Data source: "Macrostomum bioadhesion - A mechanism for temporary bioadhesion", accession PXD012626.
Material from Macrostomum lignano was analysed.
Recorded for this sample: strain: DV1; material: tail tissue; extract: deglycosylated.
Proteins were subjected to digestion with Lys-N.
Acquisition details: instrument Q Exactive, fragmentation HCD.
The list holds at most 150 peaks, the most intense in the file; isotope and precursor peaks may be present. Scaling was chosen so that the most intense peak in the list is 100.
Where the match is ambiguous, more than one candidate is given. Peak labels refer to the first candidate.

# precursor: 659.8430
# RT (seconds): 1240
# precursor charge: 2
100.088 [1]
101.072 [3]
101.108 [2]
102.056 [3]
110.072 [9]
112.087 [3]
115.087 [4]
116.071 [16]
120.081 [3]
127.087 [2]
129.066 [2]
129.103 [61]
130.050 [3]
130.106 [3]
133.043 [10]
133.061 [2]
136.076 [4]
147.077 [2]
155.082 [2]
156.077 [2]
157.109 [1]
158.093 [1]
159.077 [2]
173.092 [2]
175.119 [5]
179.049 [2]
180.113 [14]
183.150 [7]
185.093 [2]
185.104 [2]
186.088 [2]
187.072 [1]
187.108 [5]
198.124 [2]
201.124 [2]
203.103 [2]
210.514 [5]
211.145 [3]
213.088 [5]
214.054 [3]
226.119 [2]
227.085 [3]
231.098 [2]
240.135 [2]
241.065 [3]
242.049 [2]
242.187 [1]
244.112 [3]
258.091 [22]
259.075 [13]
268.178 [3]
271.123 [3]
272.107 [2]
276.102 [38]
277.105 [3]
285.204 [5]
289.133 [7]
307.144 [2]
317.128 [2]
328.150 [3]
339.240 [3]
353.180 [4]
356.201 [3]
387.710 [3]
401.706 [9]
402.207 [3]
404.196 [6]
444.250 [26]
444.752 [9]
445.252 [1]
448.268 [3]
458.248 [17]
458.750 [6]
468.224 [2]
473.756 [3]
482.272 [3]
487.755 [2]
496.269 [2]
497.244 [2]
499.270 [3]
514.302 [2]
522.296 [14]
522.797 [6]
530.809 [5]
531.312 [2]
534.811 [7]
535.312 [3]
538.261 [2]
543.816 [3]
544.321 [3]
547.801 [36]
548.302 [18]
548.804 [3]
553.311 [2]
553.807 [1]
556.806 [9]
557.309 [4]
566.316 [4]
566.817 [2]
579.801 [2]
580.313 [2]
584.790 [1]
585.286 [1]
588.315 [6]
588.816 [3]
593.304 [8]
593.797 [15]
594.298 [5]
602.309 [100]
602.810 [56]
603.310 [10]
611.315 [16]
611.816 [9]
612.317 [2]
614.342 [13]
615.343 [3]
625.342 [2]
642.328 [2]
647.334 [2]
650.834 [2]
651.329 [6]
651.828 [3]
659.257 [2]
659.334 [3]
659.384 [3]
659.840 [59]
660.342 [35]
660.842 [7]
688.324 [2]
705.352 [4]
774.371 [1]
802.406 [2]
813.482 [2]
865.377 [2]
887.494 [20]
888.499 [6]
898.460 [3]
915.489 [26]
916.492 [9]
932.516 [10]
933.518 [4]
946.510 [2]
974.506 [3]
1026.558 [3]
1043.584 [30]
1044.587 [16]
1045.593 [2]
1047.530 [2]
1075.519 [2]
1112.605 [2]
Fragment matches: {"101.108": "a1", "112.087": "imm(R-NH3)", "116.071": "y1", "133.043": "imm(C(cam))", "136.076": "imm(Y)", "183.150": "internal PI-CO", "211.145": "internal PI", "242.187": "internal IK", "258.091": "y2-H2O", "268.178": "b2-NH3", "276.102": "y2", "277.105": "y2 M+1", "285.204": "b2", "289.133": "internal KC(cam)", "339.240": "internal PIK", "353.180": "b5 2+", "401.706": "b6 2+", "402.207": "b6 2+ M+1", "404.196": "y3", "448.268": "b3", "458.248": "b7 2+", "458.750": "b7 2+ M+1", "499.270": "y4-H2O", "522.296": "b8 2+", "522.797": "b8 2+ M+1", "593.304": "b9-H2O 2+", "593.797": "b9-NH3 2+", "594.298": "b9-NH3 2+ M+1", "602.309": "b9 2+", "602.810": "b9 2+ M+1", "603.310": "b9 2+ M+2", "650.834": "prec-H2O 2+", "651.329": "prec-NH3 2+", "651.828": "prec-NH3 2+ M+1", "659.840": "prec 2+", "660.342": "prec 2+ M+1", "660.842": "prec 2+ M+2", "688.324": "b5-NH3", "705.352": "b5", "774.371": "y6", "802.406": "b6", "887.494": "a7", "888.499": "a7 M+1", "898.460": "b7-NH3", "915.489": "b7", "916.492": "b7 M+1", "1026.558": "b8-NH3", "1043.584": "b8", "1044.587": "b8 M+1", "1045.593": "b8 M+2"}
Candidates:
1) KRYPC(cam)PIKC(cam)P (confidence 0.99)
Mods: carbamidomethylation on C5 and carbamidomethylation on C9
Formula: C58H95N17O14S2
Explained intensity: 58%
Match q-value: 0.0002
Neutral mass: 1317.671 Da
Order not fixed by the main ion series: K1-R2